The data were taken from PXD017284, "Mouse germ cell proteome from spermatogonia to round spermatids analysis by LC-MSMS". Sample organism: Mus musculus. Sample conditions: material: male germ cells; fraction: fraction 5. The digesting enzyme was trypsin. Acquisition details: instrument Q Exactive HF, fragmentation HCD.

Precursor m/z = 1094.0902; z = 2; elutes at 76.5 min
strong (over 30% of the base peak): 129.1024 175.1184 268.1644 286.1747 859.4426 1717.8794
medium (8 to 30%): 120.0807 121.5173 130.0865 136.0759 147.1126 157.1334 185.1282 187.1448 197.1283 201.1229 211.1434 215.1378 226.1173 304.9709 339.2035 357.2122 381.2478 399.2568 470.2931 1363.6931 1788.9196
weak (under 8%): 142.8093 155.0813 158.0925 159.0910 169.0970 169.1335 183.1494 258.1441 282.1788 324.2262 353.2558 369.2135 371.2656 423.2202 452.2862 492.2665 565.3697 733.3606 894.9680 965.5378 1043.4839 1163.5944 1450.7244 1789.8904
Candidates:
#1 ALTLAPGLSPARPLFGSDFEK (fairly confident, 90%)
PTMs: none; Chemical formula: C101H159N25O29; Calculated monoisotopic mass: 2186.1736 Da; Error: -3.5 ppm; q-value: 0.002; Stretches of unproven order: A1-L2, P6-L8, P10-D18, F19-E20
Identified fragments:
- imm F, 120.08
- y1-H2O, 129.10
- y1-NH3, 130.09
- y1, 147.11
- int. PG, 155.08
- a2, 157.13
- int. AP, 169.10
- int. PL-CO, 183.15
- b2, 185.13
- int. LT-CO, 187.14
- int. LT-H2O, 197.13
- int. LS, 201.12
- int. PL, 211.14
- int. LT, 215.14
- int. APG, 226.12
- y2-H2O, 258.14
- b3-H2O, 268.16
- int. LAP, 282.18
- b3, 286.17
- int. LAPG, 339.20
- int. LSPA, 369.21
- a4, 371.27
- b4-H2O, 381.25
- b4, 399.26
- y3, 423.22
- b5-H2O, 452.29
- b5, 470.29
- y16^2, 859.44
- y17^2, 894.97
- y12, 1363.69
- y13, 1450.72
- y16, 1717.88
- y17, 1788.92